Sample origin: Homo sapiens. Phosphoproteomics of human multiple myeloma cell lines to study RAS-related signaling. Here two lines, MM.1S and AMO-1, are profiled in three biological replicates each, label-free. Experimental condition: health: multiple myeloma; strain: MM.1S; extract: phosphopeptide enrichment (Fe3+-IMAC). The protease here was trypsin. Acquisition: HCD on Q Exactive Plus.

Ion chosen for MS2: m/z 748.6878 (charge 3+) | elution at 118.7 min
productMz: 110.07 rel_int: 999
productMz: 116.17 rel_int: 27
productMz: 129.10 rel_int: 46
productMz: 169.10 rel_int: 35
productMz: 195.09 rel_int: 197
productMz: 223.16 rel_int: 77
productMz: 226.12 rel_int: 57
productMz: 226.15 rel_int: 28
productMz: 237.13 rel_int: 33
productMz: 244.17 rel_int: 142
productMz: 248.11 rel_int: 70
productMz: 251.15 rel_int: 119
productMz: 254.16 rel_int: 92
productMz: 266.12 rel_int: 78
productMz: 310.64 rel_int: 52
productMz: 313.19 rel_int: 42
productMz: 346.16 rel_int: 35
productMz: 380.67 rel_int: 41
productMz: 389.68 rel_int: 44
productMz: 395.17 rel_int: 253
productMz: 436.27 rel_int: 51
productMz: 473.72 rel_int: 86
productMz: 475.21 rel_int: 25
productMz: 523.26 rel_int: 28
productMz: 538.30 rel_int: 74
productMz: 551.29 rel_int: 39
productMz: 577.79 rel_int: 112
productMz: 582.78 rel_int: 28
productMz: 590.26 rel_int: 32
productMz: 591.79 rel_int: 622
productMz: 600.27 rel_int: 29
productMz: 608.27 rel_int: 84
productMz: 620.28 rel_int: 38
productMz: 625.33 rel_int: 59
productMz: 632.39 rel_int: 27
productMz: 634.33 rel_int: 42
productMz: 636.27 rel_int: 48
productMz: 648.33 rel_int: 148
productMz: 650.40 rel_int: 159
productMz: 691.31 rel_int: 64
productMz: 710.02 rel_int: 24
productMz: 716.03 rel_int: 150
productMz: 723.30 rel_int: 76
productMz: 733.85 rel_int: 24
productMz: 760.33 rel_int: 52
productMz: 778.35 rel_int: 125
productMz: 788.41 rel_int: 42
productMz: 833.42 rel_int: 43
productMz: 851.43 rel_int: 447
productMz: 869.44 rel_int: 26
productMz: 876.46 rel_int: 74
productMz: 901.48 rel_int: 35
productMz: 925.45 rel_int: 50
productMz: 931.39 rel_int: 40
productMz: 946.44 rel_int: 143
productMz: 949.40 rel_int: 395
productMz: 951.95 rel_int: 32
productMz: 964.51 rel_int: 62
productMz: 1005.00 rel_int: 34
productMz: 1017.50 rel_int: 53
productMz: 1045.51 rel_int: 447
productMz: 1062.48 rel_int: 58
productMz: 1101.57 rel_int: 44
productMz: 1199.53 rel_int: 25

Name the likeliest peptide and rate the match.
1. HGAEPQASPAVHLPESPQS(ph)PK: 99%

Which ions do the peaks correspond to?
244.17 [y(2)] | 636.27 [y(5)] | 723.30 [y(6)] | 949.40 [y(8)] | 475.21 [y(8)++] | 1062.48 [y(9)] | 600.27 [y(10)++] | 733.85 [y(13)++] | 925.45 [y(17)++] | 195.09 [b(2)] | 266.12 [b(3)] | 395.17 [b(4)] | 620.28 [b(6)] | 310.64 [b(6)++] | 691.31 [b(7)] | 346.16 [b(7)++] | 778.35 [b(8)] | 389.68 [b(8)++] | 946.44 [b(10)] | 473.72 [b(10)++] | 1045.51 [b(11)] | 523.26 [b(11)++] | 591.79 [b(12)++] | 648.33 [b(13)++] | 129.10 [y(1)-H2O] | 226.15 [y(2)-H2O] | 313.19 [y(3)-H3PO4] | 538.30 [y(5)-H3PO4] | 625.33 [y(6)-H3PO4] | 851.43 [y(8)-H3PO4] | 931.39 [y(8)-H2O] | 964.51 [y(9)-H3PO4] | 1101.57 [y(10)-H3PO4] | 551.29 [y(10)-H3PO4++] | 876.46 [y(17)-H3PO4++] | 1005.00 [y(20)-H3PO4++] | 248.11 [b(3)-H2O] | 760.33 [b(8)-H2O] | 380.67 [b(8)-H2O++] | 582.78 [b(12)-H2O++] | 951.95 [b(19)-H3PO4++] | 1017.50 [a(11)] | 716.03 [precursor-H3PO4+++] | 169.10 [PA internal] | 223.16 [HL-CO internal] | 226.12 [PQ internal] | 237.13 [VH internal] | 251.15 [HL internal] | 110.07 [immonium H]

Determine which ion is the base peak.
The peak at m/z 110.07 belongs to immonium H, i.e. the immonium ion of histidine.

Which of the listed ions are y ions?
y2, y5, y6, y8, y9, y10, y13 and y17.

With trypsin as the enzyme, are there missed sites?
The peptide contains none.